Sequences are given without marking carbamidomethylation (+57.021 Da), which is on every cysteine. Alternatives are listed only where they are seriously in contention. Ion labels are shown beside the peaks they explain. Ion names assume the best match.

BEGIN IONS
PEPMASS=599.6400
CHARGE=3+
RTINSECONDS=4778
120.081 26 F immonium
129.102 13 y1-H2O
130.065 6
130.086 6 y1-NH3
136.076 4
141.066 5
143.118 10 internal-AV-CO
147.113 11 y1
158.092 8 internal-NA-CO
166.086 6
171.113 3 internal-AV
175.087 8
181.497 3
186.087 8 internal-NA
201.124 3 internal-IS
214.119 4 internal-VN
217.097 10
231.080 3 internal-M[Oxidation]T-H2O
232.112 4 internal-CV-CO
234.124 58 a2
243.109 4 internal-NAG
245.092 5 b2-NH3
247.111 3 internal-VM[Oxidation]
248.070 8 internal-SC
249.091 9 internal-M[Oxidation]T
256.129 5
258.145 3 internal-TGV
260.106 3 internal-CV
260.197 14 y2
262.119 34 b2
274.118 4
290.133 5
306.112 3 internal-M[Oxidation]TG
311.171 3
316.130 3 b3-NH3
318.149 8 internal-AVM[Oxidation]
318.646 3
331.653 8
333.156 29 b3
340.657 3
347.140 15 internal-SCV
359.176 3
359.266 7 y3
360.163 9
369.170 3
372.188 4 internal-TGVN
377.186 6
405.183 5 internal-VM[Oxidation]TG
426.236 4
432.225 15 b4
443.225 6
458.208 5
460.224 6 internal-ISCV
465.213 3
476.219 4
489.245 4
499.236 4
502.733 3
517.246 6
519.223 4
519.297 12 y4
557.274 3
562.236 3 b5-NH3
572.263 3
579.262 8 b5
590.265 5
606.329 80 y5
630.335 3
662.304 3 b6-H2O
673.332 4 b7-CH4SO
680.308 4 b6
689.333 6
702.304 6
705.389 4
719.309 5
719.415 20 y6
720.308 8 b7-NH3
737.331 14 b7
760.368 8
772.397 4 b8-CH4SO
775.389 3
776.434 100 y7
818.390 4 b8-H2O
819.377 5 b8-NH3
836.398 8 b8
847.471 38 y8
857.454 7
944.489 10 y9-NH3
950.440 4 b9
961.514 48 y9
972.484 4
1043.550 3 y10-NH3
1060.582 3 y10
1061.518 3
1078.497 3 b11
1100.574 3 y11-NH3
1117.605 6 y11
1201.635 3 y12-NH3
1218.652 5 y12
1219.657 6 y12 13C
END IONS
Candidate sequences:
- NFAVM[Oxidation]TGVNAGISCVLK - 99%
Mods: oxidation on M5
Calculated mass: 1795.8961 Da
Precursor mass error: +1.2 ppm
Intensity explained: 79%
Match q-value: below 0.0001
Observed mass: 1795.898 Da
Stretches of unproven order: N1-F2

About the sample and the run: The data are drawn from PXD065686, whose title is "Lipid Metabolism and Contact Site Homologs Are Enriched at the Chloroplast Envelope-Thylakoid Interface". Sample from Lathyrus oleraceus. Recorded for this sample: material: chloroplast membrane fraction; extract: sucrose gradient membrane fraction, in-gel tryptic digest. For digestion, trypsin was used. The mass spectrometer used for acquisition was Orbitrap Eclipse.